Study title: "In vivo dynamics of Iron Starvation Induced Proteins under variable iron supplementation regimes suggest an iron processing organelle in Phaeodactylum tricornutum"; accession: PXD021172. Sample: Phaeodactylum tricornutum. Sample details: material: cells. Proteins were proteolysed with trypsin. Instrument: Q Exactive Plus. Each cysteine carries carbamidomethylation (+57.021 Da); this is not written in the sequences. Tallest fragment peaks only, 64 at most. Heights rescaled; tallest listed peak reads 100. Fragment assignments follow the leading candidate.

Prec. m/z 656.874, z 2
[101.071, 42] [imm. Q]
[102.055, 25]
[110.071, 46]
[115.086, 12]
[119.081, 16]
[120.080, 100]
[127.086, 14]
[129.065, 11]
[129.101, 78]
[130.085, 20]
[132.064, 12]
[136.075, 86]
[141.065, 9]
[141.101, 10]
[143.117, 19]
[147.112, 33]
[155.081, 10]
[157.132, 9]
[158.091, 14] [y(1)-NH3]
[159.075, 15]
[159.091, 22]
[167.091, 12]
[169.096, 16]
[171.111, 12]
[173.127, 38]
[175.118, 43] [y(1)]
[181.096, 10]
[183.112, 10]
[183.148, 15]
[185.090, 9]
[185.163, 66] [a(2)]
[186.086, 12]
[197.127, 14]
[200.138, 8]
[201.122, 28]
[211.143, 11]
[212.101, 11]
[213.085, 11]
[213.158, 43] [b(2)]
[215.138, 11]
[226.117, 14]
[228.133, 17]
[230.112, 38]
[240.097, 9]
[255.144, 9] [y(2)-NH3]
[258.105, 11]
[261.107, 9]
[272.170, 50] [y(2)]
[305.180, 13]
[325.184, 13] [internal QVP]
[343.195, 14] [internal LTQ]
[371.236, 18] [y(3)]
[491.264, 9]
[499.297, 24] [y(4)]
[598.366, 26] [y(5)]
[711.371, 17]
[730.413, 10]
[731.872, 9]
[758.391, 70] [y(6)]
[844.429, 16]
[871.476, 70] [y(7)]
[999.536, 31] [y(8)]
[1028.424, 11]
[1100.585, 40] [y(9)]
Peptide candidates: {"VLTQLCVQVPR": "near certain, 99%"}
Calculated mass: 1311.7333 Da; Explained intensity: 38%; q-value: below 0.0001; Source protein: ENTH domain-containing protein (PHATRDRAFT_bd1316, B7S413); Species: Phaeodactylum tricornutum; Neutral mass: 1311.733 Da